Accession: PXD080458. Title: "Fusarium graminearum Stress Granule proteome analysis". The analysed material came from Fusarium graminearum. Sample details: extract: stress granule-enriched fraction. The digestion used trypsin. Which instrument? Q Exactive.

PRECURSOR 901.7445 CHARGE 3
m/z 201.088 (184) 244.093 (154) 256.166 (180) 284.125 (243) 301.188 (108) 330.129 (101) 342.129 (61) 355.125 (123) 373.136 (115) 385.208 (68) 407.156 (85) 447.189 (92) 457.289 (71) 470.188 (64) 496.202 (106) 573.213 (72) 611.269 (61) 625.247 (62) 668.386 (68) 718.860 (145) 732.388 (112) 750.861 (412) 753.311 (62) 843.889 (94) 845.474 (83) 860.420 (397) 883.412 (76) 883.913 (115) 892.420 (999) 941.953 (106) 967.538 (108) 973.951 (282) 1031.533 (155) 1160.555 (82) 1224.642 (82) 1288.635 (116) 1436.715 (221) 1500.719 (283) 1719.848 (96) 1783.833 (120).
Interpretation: ALAEENEYPGEPDEQGEIQM[+15.9949]RPGK
Certainty: very high, 99%
Not ruled out: -
Monoisotopic mass: 2702.2130 Da; Error: -0.5 ppm; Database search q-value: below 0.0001; Neutral mass: 2702.212 Da
Peaks accounted for:
892.42  y16²⁺
750.86  y13²⁺
860.42  y16-CH4SO²⁺
1500.72  y13
973.95  y17²⁺
284.13  internal PGE
1436.72  y13-CH4SO
201.09  internal AE
256.17  b3
1031.53  y9
244.09  internal EN
718.86  y13-CH4SO²⁺
355.13  internal EEN-H2O
1783.83  y16
1288.64  y11
373.14  internal EEN
883.91  y16-NH3²⁺
732.39  y6
301.19  y3
967.54  y9-CH4SO
941.95  y17-CH4SO²⁺
496.20  internal PGEPD
330.13  internal AEE
843.89  y15²⁺
447.19  internal EYPG
407.16  internal NEY
845.47  y7
1224.64  y11-CH4SO
883.41  y16-H2O²⁺
457.29  y4
385.21  b4
668.39  y6-CH4SO
470.19  internal PDEQ
625.25  internal PGEPDE
611.27  b6-NH3
342.13  internal EPD